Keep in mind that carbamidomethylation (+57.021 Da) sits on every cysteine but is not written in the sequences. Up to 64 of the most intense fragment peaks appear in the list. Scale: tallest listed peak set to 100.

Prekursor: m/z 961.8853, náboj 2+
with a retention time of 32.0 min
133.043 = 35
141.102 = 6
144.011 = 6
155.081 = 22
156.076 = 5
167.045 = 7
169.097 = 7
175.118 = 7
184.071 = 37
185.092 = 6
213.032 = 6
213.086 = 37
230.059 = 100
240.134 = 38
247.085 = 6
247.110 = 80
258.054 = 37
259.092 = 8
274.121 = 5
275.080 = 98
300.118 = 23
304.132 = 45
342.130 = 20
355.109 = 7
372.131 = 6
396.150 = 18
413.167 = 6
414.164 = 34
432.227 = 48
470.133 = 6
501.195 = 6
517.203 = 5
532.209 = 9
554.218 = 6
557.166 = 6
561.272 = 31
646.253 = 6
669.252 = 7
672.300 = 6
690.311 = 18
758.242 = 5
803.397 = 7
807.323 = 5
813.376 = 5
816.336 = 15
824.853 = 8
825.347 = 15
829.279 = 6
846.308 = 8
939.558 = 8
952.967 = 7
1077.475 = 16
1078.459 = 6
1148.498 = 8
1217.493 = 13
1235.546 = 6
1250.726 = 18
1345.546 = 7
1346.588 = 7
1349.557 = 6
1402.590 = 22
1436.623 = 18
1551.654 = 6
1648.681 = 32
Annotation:
247.11  y2 +PM
304.13  y3 +G
432.23  y4 +K
561.27  y5 +E
690.31  y6 +E
803.40  y7 +L
1077.48  y9 +NC
1148.50  y10 +A
1235.55  y11 +S
1349.56  y12 +N
1436.62  y13 +S
1551.65  y14 +D
1648.68  y15 +P
824.85  y15 2+
275.08  b2 +CN
372.13  b3 +P
846.31  b8
672.30  y6-H2O
816.34  y15-NH3 2+
258.05  b2-NH3
355.11  b3-NH3
470.13  b4-NH3
557.17  b5-NH3
758.24  b7-NH3
829.28  b8-NH3
133.04  a1
247.09  a2
155.08  int GP
185.09  int PD-CO
213.09  int PD
259.09  int EE
274.12  int CL
300.12  int PDS
414.16  int NPDS
501.20  int PDSNS
532.21  int CLEE
Candidates, best first:
  CNPDSNSANCLEEKGPM 99%
Elemental formula: C74H119N23O31S3
Share of listed intensity explained: 64%
Bond coverage: 13 of 16
Protein's organism: Homo sapiens
Residues whose order the peaks leave open: C1-N2, N9-C10, P16-M17

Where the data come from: Species: Homo sapiens. Sample details: clinical group: rheumatoid arthritis; material: CD14+ monocytes; treatment: tocilizumab; time: 4 months; method: LC-MS/MS Q Exactive. Fragmentation was carried out by HCD.